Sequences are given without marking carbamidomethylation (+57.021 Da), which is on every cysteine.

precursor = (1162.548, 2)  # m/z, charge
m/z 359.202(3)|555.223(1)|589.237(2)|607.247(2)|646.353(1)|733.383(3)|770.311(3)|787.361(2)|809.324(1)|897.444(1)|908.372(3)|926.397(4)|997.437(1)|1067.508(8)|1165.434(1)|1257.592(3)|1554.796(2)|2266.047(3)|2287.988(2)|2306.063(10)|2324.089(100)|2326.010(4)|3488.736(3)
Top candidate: GQNSYGYGVAFIGNYSSSLPSR
Reliability: 0.90
Mods: none | Formula: C103H150N28O34 | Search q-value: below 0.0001 | Protein: N-acetylmuramoyl-L-alanine amidase (LOC106564993, A0A1S3L7S4) | Location: 399-420 | Measured neutral mass: 2323.081 Da | Order not shown by the fragments: G1-G6, G8-V9, F11-I12, G13-Y15, S17-L19, P20-R22
Explained peaks: precursor+ at 2324.09; y10+ at 1067.51; b9+ at 926.40; y3+ at 359.20; b12+ at 1257.59; y7+ at 733.38; b7+ at 770.31; b6+ at 607.25; b6-H2O+ at 589.24; y15+ at 1554.80; y6+ at 646.35; b10+ at 997.44; b8-H2O+ at 809.32

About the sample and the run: For digestion, trypsin was used. Run on timsTOF Pro.